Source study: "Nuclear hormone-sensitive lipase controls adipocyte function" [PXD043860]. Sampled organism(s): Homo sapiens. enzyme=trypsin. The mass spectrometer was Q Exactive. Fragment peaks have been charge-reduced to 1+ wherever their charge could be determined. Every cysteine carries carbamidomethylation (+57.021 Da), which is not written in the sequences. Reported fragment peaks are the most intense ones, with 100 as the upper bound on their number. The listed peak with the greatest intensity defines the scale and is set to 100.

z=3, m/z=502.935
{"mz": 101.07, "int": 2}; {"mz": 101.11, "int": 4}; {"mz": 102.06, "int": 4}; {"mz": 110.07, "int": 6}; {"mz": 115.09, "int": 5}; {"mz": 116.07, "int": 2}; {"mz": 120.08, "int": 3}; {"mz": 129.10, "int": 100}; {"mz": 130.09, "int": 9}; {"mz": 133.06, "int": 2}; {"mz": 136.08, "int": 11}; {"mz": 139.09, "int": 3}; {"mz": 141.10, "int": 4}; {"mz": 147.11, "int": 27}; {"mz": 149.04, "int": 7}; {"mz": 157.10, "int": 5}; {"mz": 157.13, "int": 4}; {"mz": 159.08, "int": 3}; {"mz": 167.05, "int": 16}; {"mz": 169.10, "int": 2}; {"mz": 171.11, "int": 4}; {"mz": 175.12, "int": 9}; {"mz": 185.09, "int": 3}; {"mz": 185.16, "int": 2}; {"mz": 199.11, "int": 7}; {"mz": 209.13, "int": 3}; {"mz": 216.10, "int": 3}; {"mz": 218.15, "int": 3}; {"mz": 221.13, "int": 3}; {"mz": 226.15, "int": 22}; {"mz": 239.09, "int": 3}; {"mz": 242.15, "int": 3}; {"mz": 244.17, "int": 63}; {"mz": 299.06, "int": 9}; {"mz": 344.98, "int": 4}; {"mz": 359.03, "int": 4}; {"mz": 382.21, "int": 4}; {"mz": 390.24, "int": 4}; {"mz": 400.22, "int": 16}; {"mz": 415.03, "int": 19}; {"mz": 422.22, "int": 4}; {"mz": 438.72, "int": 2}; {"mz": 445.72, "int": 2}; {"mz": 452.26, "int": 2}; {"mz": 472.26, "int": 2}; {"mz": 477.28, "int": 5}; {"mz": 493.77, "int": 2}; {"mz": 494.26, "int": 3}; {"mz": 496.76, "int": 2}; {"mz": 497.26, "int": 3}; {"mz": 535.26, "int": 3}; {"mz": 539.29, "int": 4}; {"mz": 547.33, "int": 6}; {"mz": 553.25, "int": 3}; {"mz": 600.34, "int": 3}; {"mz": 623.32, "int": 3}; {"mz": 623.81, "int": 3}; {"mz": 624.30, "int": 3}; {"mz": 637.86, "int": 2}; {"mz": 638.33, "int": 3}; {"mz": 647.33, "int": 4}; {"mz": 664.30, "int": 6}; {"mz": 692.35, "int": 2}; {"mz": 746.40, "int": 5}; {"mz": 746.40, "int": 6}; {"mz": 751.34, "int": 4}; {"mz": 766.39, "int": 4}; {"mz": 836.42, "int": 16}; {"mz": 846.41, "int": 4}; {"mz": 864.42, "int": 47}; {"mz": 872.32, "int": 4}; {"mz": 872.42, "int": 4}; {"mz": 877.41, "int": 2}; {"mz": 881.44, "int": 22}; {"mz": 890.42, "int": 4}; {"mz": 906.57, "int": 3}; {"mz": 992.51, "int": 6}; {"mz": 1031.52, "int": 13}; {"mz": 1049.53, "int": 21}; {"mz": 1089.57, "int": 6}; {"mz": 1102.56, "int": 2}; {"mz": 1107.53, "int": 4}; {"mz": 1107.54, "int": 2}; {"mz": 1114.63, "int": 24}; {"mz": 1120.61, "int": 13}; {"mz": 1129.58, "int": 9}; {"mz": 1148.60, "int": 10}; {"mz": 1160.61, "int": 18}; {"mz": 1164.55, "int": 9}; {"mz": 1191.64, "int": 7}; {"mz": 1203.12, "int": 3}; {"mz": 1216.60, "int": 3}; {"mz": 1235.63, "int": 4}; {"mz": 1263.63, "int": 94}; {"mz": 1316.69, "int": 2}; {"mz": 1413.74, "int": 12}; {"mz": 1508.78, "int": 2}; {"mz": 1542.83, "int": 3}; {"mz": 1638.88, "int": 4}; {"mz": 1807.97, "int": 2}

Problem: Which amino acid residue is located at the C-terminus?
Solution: Lysine [K].

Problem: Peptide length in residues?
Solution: A total of 13 residues.

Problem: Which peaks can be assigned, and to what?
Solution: 101.07 [imm. Q]; 101.11 [imm. K]; 102.06 [imm. E]; 129.10 [y1-H2O]; 130.09 [y1-NH3]; 136.08 [imm. Y]; 147.11 [y1]; 216.10 [b2]; 226.15 [y2-H2O]; 244.17 [y2]; 400.22 [internal KGVD]; 496.76 [b8^2+]; 497.26 [p-NH3^3+]; 535.26 [b4]; 664.30 [b5]; 751.34 [b6]; 836.42 [a7]; 846.41 [b7-H2O]; 864.42 [b7]; 992.51 [b8]; 1031.52 [b9-H2O]; 1049.53 [b9]; 1120.61 [a10]; 1148.60 [b10]; 1235.63 [a11]; 1263.63 [b11]

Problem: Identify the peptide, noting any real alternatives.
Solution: {"SQRYESLKGVDPK": "secure"}

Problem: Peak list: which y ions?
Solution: y1 and y2.

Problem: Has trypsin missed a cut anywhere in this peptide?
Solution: Missed after R3 and K8; count 2.

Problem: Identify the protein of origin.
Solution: Large ribosomal subunit protein eL29 (RPL29, P47914), residues 26 to 38.

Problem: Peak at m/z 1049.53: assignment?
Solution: The ion b9 accounts for m/z 1049.53: the first 9 residues (SQRYESLKG), charge 1+.